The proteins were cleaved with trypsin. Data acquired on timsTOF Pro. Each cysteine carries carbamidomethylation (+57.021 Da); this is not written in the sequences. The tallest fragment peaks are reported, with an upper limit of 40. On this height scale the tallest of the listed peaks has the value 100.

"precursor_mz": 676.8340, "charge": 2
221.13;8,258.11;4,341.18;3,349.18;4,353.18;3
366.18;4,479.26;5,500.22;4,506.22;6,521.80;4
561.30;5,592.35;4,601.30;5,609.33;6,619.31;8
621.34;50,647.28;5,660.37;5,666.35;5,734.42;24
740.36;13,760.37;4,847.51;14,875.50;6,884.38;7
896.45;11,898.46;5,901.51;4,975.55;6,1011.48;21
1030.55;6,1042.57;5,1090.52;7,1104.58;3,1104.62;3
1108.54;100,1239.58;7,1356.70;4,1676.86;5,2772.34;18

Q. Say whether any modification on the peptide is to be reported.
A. No, there is none to report.

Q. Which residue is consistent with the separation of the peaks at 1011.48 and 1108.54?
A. Between the peaks lies a gap of 97.06, matching proline (P), for which the residue mass is 97.05.

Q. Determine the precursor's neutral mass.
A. It comes to 1351.653 Da, via (m/z − 1.00728) × 2.

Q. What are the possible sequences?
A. IMPDGVMFLSDK, 0.99

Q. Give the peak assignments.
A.
349.18	y_3
500.22	PDGVM internal
609.33	y_5
647.28	PDGVMF internal
740.36	y_6
896.45	y_8
1011.48	y_9
1090.52	y_10-H2O
1108.54	y_10
1239.58	y_11

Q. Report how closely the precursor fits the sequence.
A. The computed m/z is 676.8331; the error is therefore +1.4 ppm.

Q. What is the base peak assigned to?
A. It is y_10 at m/z 1108.54: the last 10 residues (PDGVMFLSDK), charge 1+.